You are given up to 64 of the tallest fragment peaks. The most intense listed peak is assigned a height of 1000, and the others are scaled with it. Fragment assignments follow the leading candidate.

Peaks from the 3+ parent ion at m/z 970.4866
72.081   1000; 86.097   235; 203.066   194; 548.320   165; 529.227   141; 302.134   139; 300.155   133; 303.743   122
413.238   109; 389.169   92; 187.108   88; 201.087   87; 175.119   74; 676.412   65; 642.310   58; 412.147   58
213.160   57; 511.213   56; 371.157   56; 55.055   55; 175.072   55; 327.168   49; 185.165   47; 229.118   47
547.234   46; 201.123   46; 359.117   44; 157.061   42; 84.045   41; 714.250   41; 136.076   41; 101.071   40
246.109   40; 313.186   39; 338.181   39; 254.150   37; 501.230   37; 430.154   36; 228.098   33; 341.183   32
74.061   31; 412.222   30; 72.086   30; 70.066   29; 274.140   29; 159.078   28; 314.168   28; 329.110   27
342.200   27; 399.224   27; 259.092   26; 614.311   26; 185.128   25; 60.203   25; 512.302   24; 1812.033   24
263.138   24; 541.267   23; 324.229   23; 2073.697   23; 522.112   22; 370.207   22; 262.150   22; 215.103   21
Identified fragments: 175.12 y(1) +R, 338.18 y(2) +Y, 548.32 y(4) +PL, 676.41 y(5) +K, 203.07 b(2) +SD, 302.13 b(3) +V, 389.17 b(4) +S, 547.23 b(6) +GT, 371.16 b(4)-H2O, 529.23 b(6)-H2O, 642.31 b(7)-H2O, 175.07 a(2), 274.14 a(3), 159.08 GT internal, 185.13 IA internal, 185.17 VL-CO internal, 187.11 VS internal, 201.09 AE internal, 201.12 EV-CO internal, 213.16 VL internal, 215.10 DV internal, 228.10 SGT-H2O internal, 229.12 EV internal, 246.11 SGT internal, 259.09 EE internal, 300.16 AEV internal, 314.17 IAE internal, 341.18 DKP internal, 342.20 EVL internal, 359.12 DNE internal, 413.24 IAEV internal, 70.07 immonium P, 72.08 immonium V, 74.06 immonium T, 84.05 immonium E-H2O, 86.10 immonium L/I, 136.08 immonium Y
Hits:
  SDVSGTIAEVLVDNEEVVDFDKPLYR | 0.90
Modified residues: none
Theoretical neutral mass: 2908.4342 Da
Intensity explained: 78%
Bond coverage: 8 of 25
Protein's organism: Fructobacillus tropaeoli
Order not fixed by the main ion series: S1-D2, G5-T6, I7-D21, P23-L24

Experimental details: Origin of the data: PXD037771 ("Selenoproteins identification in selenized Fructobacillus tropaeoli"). The sample derives from Fructobacillus tropaeoli. The study examines how the lactic acid bacterium Fructobacillus tropaeoli CRL 2034 makes selenoproteins. Cells were grown with 0 or 5 ppm selenium, and their cell-free extracts were separated by size-exclusion chromatography with selenium detection by ICP-MS. The main selenium peak was then digested and analysed by shotgun proteomics. Conditions of this sample: strain: CRL 2034; material: cell-free extract; medium: MRSf; time: 24 h growth; extract: size-exclusion chromatography selenium peak fraction, trypsin digest. For digestion, trypsin was used. Spectra from Q Exactive HF, fragmentation method HCD.